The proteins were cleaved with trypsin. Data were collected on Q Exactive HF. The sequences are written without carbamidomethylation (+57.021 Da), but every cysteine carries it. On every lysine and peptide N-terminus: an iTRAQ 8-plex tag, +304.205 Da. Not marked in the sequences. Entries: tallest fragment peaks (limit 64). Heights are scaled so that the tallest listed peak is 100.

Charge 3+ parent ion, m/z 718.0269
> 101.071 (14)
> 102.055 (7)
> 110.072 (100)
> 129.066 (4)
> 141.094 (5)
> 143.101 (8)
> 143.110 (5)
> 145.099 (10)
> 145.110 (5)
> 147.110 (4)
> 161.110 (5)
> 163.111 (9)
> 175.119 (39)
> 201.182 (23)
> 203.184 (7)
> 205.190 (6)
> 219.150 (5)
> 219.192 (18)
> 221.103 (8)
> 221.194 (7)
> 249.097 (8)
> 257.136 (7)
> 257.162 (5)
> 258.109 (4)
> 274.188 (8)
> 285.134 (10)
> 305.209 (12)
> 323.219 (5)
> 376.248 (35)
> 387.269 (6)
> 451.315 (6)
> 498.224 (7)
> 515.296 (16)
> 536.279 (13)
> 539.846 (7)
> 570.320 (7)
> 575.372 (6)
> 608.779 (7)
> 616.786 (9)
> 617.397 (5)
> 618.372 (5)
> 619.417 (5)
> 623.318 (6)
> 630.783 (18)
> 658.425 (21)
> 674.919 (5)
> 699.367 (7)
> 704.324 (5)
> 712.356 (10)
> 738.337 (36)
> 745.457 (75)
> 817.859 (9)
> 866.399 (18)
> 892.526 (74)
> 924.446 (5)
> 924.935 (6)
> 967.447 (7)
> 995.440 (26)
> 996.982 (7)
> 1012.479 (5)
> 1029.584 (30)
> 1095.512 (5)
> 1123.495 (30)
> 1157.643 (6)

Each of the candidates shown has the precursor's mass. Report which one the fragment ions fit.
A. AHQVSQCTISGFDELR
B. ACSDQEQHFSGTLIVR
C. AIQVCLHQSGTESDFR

ACSDQEQHFSGTLIVR (B). Matched ions (b and y): 3 for A, 17 for B and 3 for C.

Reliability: 99%
Assignments:
101.071  immonium Q
102.055  immonium E
110.072  immonium H
175.119  y1
257.162  y2-NH3
258.109  internal-QE
274.188  y2
285.134  internal-HF
376.248  b1
387.269  y3
515.296  y9 2+
536.279  b2
570.320  y10-H2O 2+
623.318  b3
630.783  b8 2+
658.425  y6
699.367  y12-NH3 2+
712.356  precursor-NH3 3+
738.337  b4
745.457  y7
817.859  b12-H2O 2+
866.399  b5
892.526  y8
967.447  a6
995.440  b6
1029.584  y9
1095.512  a7
1123.495  b7
1157.643  y10